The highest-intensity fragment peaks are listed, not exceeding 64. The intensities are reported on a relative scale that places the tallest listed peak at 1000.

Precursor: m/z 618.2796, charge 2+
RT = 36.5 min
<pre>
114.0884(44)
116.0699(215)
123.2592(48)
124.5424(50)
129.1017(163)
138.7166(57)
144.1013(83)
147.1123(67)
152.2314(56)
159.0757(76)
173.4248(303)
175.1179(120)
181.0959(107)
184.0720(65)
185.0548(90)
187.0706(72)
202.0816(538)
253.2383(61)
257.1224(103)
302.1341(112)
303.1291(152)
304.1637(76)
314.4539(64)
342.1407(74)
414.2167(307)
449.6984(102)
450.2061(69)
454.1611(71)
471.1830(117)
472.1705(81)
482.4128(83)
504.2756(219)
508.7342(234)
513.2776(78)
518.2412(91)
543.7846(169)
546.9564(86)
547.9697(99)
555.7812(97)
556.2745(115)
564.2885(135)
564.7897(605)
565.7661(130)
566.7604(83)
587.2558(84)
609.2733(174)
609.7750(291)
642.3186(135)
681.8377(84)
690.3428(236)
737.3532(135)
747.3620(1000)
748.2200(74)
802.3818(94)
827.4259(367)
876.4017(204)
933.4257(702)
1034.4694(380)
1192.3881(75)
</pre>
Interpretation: SNTGEGGESLER
Estimated confidence: confident
Formula: C47H78N16O23
Monoisotopic mass: 1234.5426 Da
Cleavages seen: 8 of 11
Protein match: Glutamate synthase large subunit (gltB, A0ABV1D8I7)
Position in protein: 899-910
Protein's organism: Enterocloster hominis
Observed mass: 1234.545 Da
Explained peaks:
<pre>
114.0884(44) <none>
116.0699(215) <none>
123.2592(48) <none>
124.5424(50) <none>
129.1017(163) <none>
138.7166(57) <none>
144.1013(83) <none>
147.1123(67) <none>
152.2314(56) <none>
159.0757(76) <int. TG>
173.4248(303) <none>
175.1179(120) <y1>
181.0959(107) <none>
184.0720(65) <b2-H2O>
185.0548(90) <b2-NH3>
187.0706(72) <int. GE>
202.0816(538) <b2>
253.2383(61) <none>
257.1224(103) <none>
302.1341(112) <none>
303.1291(152) <b3>
304.1637(76) <y2>
314.4539(64) <none>
342.1407(74) <b4-H2O>
414.2167(307) <none>
449.6984(102) <none>
450.2061(69) <none>
454.1611(71) <none>
471.1830(117) <b5-H2O>
472.1705(81) <b5-NH3>
482.4128(83) <none>
504.2756(219) <y4>
508.7342(234) <y10-H2O++>
513.2776(78) <none>
518.2412(91) <none>
543.7846(169) <none>
546.9564(86) <none>
547.9697(99) <none>
555.7812(97) <none>
556.2745(115) <none>
564.2885(135) <none>
564.7897(605) <none>
565.7661(130) <none>
566.7604(83) <none>
587.2558(84) <none>
609.2733(174) <precursor-H2O++>
609.7750(291) <none>
642.3186(135) <none>
681.8377(84) <none>
690.3428(236) <y6>
737.3532(135) <none>
747.3620(1000) <y7>
748.2200(74) <none>
802.3818(94) <none>
827.4259(367) <none>
876.4017(204) <y8>
933.4257(702) <y9>
1034.4694(380) <y10>
1192.3881(75) <none>
</pre>

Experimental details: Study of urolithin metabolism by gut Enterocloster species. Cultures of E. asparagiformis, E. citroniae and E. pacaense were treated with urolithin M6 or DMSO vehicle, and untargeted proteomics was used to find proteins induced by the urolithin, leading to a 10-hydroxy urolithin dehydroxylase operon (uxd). Sample conditions: material: cell lysate; treatment: vehicle (DMSO); time: 4 h. Enzymatic digestion was performed using trypsin. Recorded on Orbitrap Fusion.